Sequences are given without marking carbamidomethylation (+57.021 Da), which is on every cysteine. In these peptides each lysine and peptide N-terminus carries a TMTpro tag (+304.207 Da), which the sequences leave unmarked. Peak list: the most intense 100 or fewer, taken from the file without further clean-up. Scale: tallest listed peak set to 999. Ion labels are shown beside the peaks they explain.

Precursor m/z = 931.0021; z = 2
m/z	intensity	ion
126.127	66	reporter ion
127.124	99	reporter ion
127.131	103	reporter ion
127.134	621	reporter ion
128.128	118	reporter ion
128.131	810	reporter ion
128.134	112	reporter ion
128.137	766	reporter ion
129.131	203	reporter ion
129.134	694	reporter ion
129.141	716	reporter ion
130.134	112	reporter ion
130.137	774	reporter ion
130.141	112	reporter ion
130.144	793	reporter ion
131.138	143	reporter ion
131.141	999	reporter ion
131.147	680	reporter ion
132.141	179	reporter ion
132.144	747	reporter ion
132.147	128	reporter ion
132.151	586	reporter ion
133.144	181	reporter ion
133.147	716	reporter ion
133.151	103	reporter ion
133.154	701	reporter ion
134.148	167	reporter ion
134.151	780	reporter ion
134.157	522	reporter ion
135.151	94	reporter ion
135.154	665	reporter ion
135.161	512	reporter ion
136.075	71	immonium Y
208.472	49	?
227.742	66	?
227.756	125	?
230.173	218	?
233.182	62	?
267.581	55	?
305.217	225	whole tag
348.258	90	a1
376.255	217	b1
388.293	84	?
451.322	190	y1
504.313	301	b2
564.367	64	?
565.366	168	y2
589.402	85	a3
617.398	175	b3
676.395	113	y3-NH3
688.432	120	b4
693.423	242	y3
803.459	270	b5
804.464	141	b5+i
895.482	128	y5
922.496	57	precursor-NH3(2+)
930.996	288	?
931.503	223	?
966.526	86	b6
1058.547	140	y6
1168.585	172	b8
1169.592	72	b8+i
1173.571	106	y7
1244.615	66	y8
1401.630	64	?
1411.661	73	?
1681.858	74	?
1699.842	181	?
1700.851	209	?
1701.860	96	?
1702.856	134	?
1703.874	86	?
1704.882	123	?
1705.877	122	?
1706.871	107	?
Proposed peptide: AQLADYSDQNK - very strong
Modified residues: only the fixed ones
Calculated monoisotopic mass: 1859.9874 Da
Precursor mass error: +1.2 ppm
Explained intensity: 87%
Bonds covered: 9 of 10
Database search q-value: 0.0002
Protein: Syntaxin-binding protein 4 (STXBP4, Q6ZWJ1)
Taxon: Homo sapiens
Measured neutral mass: 1859.990 Da
Residues whose order the peaks leave open: S7-D8

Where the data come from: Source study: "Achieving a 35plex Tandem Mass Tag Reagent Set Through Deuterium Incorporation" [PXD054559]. The material is from Homo sapiens. Peptides were produced with trypsin as the protease. Precursors were fragmented using HCD.